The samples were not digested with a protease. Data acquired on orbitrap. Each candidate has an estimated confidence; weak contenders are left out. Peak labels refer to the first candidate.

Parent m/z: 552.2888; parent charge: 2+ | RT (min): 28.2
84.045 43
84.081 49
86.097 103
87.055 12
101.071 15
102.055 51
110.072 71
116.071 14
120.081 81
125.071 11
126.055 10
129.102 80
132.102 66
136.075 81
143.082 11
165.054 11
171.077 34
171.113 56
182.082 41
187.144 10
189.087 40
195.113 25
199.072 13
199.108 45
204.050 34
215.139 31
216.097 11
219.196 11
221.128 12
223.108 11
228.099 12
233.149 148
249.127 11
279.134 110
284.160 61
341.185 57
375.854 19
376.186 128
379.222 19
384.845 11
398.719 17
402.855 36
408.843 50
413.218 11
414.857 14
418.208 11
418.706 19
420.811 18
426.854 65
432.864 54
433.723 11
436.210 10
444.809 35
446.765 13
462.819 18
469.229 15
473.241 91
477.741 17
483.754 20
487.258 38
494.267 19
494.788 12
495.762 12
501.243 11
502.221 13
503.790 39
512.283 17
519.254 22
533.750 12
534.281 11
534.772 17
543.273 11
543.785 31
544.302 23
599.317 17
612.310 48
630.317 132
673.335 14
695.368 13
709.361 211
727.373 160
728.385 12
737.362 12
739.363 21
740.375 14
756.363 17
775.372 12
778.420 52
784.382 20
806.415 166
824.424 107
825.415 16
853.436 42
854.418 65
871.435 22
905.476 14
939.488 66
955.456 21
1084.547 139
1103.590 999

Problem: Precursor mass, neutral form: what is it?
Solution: 1102.563 Da, from (m/z − 1.00728) × 2.

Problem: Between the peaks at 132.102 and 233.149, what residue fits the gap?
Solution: A gap of 101.047 fits threonine (T), residue mass 101.048.

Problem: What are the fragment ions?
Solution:
y1+	132.10
y2+	233.15
y9+	905.48
b2+	199.11
b5+	512.28
b6+	599.32
b7+	727.37
b8+	784.38
b9+	871.44
b9++	436.21
y2-H2O+	215.14
y5-H2O+	487.26
b5-H2O+	494.27
b7-H2O+	709.36
b10-NH3+	955.46
b10-H2O++	477.74
a2+	171.11
immonium Q-NH3	84.05
immonium K-NH3	84.08
immonium L/I	86.10
immonium N	87.06
immonium Q	101.07

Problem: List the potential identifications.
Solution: TPNKASQGSTL, 0.99

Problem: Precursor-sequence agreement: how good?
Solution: We calculate m/z 552.2882, so the error is +1.1 ppm.

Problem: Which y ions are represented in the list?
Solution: y1, y2 and y9.

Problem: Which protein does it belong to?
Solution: Nucleolar protein 14 (NOP14, P78316), residues 624 to 634.